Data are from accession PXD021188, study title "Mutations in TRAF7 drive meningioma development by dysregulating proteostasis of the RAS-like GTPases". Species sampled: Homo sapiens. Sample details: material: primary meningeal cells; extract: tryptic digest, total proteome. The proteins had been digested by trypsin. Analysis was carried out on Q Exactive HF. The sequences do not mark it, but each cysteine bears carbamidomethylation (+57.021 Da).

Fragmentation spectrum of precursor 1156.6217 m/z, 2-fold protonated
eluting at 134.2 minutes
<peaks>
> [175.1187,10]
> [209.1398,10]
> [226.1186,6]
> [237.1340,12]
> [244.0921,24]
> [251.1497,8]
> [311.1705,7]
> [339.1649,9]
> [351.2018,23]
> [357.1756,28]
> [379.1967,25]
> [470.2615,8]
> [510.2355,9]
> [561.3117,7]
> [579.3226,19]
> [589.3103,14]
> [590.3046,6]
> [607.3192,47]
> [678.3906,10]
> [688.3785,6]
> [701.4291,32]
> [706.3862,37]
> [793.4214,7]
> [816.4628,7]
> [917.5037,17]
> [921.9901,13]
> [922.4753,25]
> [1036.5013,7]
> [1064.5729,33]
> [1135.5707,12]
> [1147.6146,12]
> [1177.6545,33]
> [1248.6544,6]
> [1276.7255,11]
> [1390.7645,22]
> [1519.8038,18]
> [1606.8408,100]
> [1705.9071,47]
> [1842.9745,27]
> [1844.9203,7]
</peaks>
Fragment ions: y_1 (175.1187), internal HV-CO (209.1398), internal HV (237.1340), b_2 (244.0921), internal LH (251.1497), b_3-H2O (339.1649), b_3 (357.1756), b_4 (470.2615), a_5 (579.3226), b_5-H2O (589.3103), b_5 (607.3192), a_6 (678.3906), b_6-H2O (688.3785), y_6 (701.4291), b_6 (706.3862), b_7 (793.4214), y_7 (816.4628), y_8 (917.5037), y_16²⁺ (921.9901), b_9 (1036.5013), y_9 (1064.5729), b_10 (1135.5707), precursor-H2O²⁺ (1147.6146), y_10 (1177.6545), b_11 (1248.6544), y_11 (1276.7255), y_12 (1390.7645), y_13 (1519.8038), y_14 (1606.8408), y_15 (1705.9071), y_16 (1842.9745)
Peptide matches:
#1 ENILHVSENVIFTDVNSILR (0.99)
Mods: none; Formula: C102H166N28O33; Cleavages seen: 14 of 19; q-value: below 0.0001; Stretches of unproven order: E1-N2, V15-L19